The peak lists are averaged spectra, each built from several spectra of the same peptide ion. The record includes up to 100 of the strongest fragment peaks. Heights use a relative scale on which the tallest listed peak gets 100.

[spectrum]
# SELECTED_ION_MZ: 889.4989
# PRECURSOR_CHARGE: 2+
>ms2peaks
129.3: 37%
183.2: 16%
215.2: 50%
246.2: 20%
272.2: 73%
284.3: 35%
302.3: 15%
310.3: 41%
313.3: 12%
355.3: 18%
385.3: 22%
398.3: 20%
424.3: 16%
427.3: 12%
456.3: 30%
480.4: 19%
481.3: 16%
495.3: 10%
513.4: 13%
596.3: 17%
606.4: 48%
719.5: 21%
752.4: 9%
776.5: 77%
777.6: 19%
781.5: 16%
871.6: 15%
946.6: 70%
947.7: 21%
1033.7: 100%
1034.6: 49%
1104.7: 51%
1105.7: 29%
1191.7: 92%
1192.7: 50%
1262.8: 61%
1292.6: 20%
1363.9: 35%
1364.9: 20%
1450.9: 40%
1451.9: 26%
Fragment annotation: y11 at 1033.7, y13 at 1191.7, y8 at 776.5, y10 at 946.6, y14 at 1262.8, y12 at 1104.7, y13 iso1 at 1192.7, b2 at 215.2, y11 iso1 at 1034.6, y6 at 606.4, b3-18 at 310.3, y16 at 1450.9, y15 at 1363.9, y12 iso1 at 1105.7, y16 iso1 at 1451.9, y10 iso1 at 947.7, y7 at 719.5, y2 at 246.2, b4-17 at 398.3, y15 iso1 at 1364.9, y8 iso1 at 777.6, y13^2 at 596.3, y9-18 at 871.6
Best candidate: LTISTASASGLGLTSTAVK
Conf.: 99%
Modifications: none
Formula: C76H136N20O28
Explained intensity: 71%
Order not shown by the fragments: L1-T2, G10-L11, T14-A17, V18-K19

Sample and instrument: Species sampled: Zea mays. Method used for fragmentation: HCD. The fragment scans are low resolution (about ±0.5 m/z).